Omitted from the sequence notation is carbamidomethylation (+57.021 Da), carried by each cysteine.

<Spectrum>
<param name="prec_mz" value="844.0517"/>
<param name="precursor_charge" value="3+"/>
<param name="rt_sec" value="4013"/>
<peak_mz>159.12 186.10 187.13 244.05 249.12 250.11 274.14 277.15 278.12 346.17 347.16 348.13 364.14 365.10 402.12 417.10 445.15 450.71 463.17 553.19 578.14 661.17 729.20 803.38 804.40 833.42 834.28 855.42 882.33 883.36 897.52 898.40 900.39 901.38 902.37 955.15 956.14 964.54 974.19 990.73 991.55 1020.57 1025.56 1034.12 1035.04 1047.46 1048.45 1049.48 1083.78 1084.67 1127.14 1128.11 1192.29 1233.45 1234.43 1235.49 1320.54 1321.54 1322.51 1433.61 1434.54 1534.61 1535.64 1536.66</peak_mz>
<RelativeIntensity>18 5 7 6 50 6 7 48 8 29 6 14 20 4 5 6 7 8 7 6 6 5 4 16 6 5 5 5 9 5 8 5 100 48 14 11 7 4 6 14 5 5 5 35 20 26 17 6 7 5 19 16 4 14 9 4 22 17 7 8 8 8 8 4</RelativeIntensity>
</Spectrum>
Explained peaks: 348.13 y4 | 578.14 y6 +DD | 803.38 y8 +PK | 402.12 y8 2+ | 900.39 y9 +P | 450.71 y9 2+ | 1047.46 y10 +F | 1233.45 y11 +W | 1320.54 y12 +S | 1433.61 y13 +L | 1534.61 y14 +T | 833.42 y15 2+ +M | 897.52 y16 2+ +Q | 955.15 y17 2+ +D | 990.73 y18 2+ +A | 1127.14 y21 2+ +SVS | 277.15 b2 +FE | 364.14 b3 +S | 274.14 y3-NH3 | 882.33 y9-H2O | 346.17 b3-H2O | 249.12 a2 | 1034.12 b18 2+ or y19 2+ | 159.12 W immonium | 365.10 b3 isotope | 804.40 y8 isotope | 901.38 y9 isotope | 1048.45 y10 isotope | 1234.43 y11 isotope | 1321.54 y12 isotope | 1434.54 y13 isotope | 1535.64 y14 isotope
ID: FESVSADQMTLSWFPPKDDGGSK with an M+1 precursor
Probability correct: 50%
Competing matches: FESVSADQ[Deamidated]MTLSWFPPKDDGGSK (confidence 30%)
Either deamidation, or the instrument picked a heavier isotope.
Precursor neutral mass: 2529.133 Da (M+1 peak)

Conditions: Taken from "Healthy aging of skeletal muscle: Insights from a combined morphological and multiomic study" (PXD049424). organism=Homo sapiens. Sample conditions: material: skeletal muscle biopsy; clinical group: healthy (no neuromuscular disorder); extract: whole tissue protein lysate, tryptic digest. Digestion of the proteins employed trypsin. Mass spectrometer Orbitrap Fusion Lumos, fragmentation HCD. Expect fragment mass errors of up to 0.5 m/z.